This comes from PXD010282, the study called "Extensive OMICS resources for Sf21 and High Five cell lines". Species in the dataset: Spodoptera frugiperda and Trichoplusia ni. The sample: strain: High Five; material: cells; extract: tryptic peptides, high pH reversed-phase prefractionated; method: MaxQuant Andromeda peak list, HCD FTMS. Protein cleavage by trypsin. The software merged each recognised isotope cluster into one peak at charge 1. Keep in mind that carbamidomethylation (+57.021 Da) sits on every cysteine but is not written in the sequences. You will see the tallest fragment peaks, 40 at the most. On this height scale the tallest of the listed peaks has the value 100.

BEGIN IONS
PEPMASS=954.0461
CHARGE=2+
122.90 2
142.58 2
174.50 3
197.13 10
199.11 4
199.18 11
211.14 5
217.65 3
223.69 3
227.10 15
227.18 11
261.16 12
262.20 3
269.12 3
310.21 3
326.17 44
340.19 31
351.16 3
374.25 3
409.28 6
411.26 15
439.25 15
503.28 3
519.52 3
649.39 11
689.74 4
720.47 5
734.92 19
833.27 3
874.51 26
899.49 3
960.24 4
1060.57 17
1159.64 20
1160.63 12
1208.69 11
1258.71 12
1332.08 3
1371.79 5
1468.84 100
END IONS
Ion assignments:
  261.16 y2
  374.25 y3
  503.28 y4
  1060.57 y9
  1159.64 y10
  1258.71 y11
  1371.79 y12
  1468.84 y13
  734.92 y13++
  197.13 b2
  326.17 b3
  439.25 b4
  649.39 b6
  411.26 a4
  199.11 internal PE-CO
  211.14 internal LP
  227.10 internal PE
  310.21 internal PLV
  340.19 internal PEL
  409.28 internal PLVV
Candidate: VPELPLVVSDKVQEINK, firm
Formula: C86H147N21O27
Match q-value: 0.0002
Order not shown by the fragments: V1-P2, S9-Q13, N16-K17